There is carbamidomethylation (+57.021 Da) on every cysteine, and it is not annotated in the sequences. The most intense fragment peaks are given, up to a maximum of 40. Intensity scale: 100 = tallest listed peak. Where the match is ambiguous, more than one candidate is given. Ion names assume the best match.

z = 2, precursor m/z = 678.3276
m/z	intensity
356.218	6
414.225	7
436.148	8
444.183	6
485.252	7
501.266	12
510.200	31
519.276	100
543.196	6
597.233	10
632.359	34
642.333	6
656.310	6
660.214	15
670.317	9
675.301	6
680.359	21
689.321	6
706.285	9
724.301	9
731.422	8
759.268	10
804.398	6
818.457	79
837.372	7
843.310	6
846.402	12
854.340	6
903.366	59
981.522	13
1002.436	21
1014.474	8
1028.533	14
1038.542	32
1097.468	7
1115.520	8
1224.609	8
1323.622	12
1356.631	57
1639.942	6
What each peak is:
* 519.276 = y5+
* 632.359 = y6+ +I
* 731.422 = y7+ +V
* 818.457 = y8+ +S
* 981.522 = y9+ +Y
* 1038.542 = y10+ +G
* 1224.609 = y12+ +GE
* 724.301 = b7+
* 837.372 = b8+ +I
* 501.266 = y5-H2O+
* 706.285 = b7-H2O+
Sequences that fit:
#1 MGEGYSVIPSSTK (0.99)
Calculated mass: 1354.6439 Da
Cleavages seen: 7 of 12
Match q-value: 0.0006
Precursor neutral mass: 1354.641 Da
Peptide ends: one end was not made by the enzyme
Order not shown by the fragments: G2-E3, P9-K13

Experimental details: Cleavage enzyme: trypsin. Measured on timsTOF Pro.